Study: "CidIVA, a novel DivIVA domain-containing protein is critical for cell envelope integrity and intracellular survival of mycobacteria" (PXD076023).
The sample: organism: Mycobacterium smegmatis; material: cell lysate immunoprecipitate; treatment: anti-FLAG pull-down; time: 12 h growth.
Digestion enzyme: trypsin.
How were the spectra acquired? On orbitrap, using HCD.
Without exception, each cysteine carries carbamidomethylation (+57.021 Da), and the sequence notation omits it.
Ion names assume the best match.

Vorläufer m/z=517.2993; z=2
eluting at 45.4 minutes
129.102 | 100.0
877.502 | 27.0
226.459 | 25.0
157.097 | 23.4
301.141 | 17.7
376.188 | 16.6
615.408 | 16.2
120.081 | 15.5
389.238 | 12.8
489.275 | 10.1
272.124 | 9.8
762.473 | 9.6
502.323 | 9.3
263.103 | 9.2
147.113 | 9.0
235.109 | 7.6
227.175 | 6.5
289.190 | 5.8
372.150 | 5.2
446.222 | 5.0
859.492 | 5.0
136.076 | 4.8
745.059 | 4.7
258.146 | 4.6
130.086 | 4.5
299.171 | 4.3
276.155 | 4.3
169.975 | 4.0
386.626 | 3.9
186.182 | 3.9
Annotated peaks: 147.113 (y1+ +K); 276.155 (y2+ +E); 389.238 (y3+ +L); 502.323 (y4+ +I); 615.408 (y5+ +L); 762.473 (y6+ +F); 877.502 (y7+ +D); 157.097 (b2+ +GV); 272.124 (b3+ +D); 130.086 (y1-NH3+); 258.146 (y2-H2O+); 859.492 (y7-H2O+); 129.102 (a2+); 227.175 (LI internal); 235.109 (DF-CO internal); 263.103 (DF internal); 376.188 (DFL internal); 120.081 (F immonium)
Peptide: GVDFLILEK (99%)
Elemental formula: C49H80N10O14
Explained intensity: 75%
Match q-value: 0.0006